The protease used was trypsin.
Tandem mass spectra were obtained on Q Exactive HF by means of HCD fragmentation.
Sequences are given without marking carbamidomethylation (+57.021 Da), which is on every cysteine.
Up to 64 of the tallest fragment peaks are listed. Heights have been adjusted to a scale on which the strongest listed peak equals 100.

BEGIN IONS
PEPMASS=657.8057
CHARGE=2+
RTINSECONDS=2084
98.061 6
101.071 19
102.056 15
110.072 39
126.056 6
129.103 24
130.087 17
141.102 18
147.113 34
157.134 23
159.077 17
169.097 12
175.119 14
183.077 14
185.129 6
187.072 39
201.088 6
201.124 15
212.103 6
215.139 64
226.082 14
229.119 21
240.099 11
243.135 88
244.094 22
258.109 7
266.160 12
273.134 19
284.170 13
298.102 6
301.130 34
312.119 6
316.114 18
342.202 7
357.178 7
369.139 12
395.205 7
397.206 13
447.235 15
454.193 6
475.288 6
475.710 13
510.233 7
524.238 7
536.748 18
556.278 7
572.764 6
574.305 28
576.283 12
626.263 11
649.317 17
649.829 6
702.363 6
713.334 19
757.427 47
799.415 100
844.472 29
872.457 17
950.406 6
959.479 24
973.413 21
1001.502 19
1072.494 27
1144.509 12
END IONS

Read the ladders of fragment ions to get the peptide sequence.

The neutral mass of the precursor (m/z 657.8057, 2+) is 1313.597 Da.

y series, reading in from the C-terminus, initial value water plus a proton (19.018):
y1 147.113: +128.095 = K
y2 284.170: +137.057 = H
y3 447.235: +163.065 = Y
y4 576.283: +129.048 = E
y5 713.334: +137.051 = H
y7 973.413: +260.079 = a mass that would fit E + M
y8 1072.494: +99.081 = V
From the final y ion to the whole peptide (MH+): 242.11 = a mass that would fit E + L/I, or N + Q

We read the b series from the N-terminus, starting from a proton (1.007):
b2 243.135: +242.128 = a mass that would fit E + L/I, or K + N
b3 342.202: +99.067 = V

Sequence with mass gaps: <gap 242.128>V<gap 260.079>HEYHK.

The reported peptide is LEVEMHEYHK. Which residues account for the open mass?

LE accounts for the 242.128 gap (calc. 242.127).
EM accounts for the 260.079 gap (calc. 260.083).
The whole peptide comes to 1313.607 Da, against 1313.597 measured.

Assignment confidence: 0.90
Peaks accounted for: {"y1": 147.113, "y2": 284.170, "y3": 447.235, "y4": 576.283, "y5": 713.334, "y5^2+": 357.178, "y7": 973.413, "y8": 1072.494, "y8^2+": 536.748, "b2": 243.135, "b3": 342.202, "y1-18": 129.103, "y1-17": 130.087, "y2-18": 266.160, "a2": 215.139, "imm(E)": 102.056, "imm(H)": 110.072}